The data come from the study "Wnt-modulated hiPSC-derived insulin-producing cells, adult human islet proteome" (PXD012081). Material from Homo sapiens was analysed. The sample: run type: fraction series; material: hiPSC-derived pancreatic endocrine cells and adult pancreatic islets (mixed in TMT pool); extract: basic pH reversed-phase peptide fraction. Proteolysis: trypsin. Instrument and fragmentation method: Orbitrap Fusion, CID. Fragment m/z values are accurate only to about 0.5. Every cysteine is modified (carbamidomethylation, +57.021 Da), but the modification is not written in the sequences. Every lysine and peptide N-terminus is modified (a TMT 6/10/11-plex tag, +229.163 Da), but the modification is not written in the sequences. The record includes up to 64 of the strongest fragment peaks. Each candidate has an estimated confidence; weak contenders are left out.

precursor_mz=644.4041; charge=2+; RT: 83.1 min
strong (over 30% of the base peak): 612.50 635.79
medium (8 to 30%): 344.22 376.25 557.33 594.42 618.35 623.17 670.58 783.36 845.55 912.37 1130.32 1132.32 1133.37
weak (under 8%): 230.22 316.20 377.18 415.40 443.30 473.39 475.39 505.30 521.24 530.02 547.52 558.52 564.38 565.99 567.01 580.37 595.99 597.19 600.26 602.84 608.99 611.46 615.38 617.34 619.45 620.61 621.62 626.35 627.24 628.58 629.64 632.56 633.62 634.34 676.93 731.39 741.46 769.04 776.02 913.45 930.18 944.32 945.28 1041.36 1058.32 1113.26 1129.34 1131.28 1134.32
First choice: NVNLLEK
Match probability: 0.99
Precursor error: -2.1 ppm | Matched intensity: 37% | Bonds covered: 6 of 6 | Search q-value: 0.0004 | Precursor neutral mass: 1286.794 Da | Order not fixed by the main ion series: none
Explained peaks:
- prec-18^2, 635.79
- y5, 845.55
- b6, 912.37
- y1, 376.25
- y3, 618.35
- b3, 557.33
- b4, 670.58
- b1, 344.22
- b5, 783.36
- y2, 505.30
- b2, 443.30
- y4, 731.39
- a2, 415.40
- b3+i, 558.52
- y1+i, 377.18
- y3+i, 619.45
- a1, 316.20
- b6+i, 913.45